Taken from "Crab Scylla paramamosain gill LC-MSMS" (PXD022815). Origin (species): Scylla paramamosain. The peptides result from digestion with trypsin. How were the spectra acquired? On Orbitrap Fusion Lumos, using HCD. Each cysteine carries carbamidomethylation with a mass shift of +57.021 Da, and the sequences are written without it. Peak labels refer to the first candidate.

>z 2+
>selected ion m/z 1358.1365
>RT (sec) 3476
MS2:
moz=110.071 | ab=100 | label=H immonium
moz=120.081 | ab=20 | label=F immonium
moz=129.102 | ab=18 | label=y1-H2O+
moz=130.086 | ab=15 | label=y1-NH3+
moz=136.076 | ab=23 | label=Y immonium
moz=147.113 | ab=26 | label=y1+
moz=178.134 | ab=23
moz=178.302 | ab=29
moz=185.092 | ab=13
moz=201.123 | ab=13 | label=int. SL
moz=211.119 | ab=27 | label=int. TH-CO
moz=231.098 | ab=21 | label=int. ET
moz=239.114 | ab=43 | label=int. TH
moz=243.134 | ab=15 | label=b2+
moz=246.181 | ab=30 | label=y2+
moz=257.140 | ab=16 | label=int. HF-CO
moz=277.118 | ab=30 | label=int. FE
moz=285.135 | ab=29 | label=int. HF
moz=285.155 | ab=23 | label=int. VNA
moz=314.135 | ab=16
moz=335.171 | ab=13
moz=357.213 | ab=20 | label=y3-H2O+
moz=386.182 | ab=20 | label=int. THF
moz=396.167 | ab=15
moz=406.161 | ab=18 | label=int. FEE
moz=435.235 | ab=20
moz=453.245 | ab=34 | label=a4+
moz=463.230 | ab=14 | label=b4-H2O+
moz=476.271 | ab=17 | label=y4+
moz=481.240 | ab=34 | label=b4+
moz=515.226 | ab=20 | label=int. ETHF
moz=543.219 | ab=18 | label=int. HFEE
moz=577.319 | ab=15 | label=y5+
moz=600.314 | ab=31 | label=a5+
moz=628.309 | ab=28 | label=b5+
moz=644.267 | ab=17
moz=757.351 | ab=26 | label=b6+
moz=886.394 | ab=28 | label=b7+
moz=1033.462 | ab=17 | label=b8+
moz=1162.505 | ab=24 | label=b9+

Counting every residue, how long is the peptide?
It has 23 residues.

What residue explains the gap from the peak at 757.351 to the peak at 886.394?
The two peaks differ by 129.043; this matches glutamate (E), residue mass 129.043.

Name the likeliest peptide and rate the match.
#1 LETHFEEFEYSLVNAVDDTTEVK, very strong, 99%

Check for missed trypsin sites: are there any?
No.